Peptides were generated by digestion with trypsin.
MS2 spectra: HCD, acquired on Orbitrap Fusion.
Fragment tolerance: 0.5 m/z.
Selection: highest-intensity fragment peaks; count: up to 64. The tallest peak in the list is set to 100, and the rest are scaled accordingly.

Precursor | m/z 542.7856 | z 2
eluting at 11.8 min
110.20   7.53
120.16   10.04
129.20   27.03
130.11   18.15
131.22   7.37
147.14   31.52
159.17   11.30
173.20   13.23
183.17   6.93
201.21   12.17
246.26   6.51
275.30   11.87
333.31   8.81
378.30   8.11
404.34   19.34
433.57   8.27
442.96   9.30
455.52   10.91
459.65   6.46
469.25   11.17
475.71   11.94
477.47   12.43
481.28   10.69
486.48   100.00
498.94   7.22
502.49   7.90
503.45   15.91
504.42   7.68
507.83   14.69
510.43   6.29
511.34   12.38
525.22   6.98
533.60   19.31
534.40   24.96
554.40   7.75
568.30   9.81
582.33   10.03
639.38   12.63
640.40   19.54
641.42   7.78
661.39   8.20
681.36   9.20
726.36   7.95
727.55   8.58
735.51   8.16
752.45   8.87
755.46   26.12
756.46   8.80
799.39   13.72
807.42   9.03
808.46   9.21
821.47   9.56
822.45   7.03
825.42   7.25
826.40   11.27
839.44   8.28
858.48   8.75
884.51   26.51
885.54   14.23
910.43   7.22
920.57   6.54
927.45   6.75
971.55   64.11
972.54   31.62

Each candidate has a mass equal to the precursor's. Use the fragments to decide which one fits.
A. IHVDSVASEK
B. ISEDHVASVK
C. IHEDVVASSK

Answer: B

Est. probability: 99%
Peak assignments:
110.20  Imm-H
129.20  y1-H2O
147.14  y1
173.20  a2
183.17  b2-H2O
201.21  b2
246.26  y2
333.31  y3
378.30  y7^2
404.34  y4
442.96  y8^2
486.48  y9^2
503.45  y5
554.40  a5
582.33  b5
640.40  y6
641.42  y6 M+1
681.36  b6
752.45  b7
755.46  y7
756.46  y7 M+1
821.47  b8-H2O
839.44  b8
884.51  y8
885.54  y8 M+1
910.43  a9
920.57  b9-H2O
971.55  y9
972.54  y9 M+1